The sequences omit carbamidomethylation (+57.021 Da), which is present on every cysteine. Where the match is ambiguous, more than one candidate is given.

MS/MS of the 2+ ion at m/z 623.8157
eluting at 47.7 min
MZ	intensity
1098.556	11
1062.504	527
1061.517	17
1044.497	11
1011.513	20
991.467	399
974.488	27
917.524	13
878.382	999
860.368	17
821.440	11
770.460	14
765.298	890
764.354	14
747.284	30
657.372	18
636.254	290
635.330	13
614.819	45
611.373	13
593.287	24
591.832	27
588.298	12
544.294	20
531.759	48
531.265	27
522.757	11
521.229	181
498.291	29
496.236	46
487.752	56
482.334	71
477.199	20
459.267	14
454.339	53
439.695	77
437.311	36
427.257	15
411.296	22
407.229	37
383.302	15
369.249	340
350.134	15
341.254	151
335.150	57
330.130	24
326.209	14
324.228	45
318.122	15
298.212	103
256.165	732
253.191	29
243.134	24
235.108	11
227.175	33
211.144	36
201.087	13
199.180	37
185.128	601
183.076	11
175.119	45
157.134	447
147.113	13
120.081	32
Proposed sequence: ALALLEDWCR
Estimated confidence: 0.99
Close rivals: nothing close
Formula: C55H87N15O16S
Theoretical neutral mass: 1245.6176 Da
Explained intensity: 89%
Labelled peaks: a2 = 157.13, y1 = 175.12, b2 = 185.13, internal LL-CO = 199.18, internal LL = 227.18, internal LE = 243.13, b3 = 256.17, internal LAL = 298.21, y2-NH3 = 318.12, y2 = 335.15, a4 = 341.25, b4 = 369.25, internal LALL = 411.30, internal ALLE = 427.26, y6++ = 439.70, a5 = 454.34, b5 = 482.33, y7++ = 496.24, y3 = 521.23, y8++ = 531.76, y9++ = 588.30, b6 = 611.37, y4 = 636.25, y5-H2O = 747.28, y5 = 765.30, y6-H2O = 860.37, y6 = 878.38, y7 = 991.47, y8-H2O = 1044.50, y8 = 1062.50

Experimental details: Experimental condition: run type: standard. Dissociation method: HCD. The peptides are synthetic standards.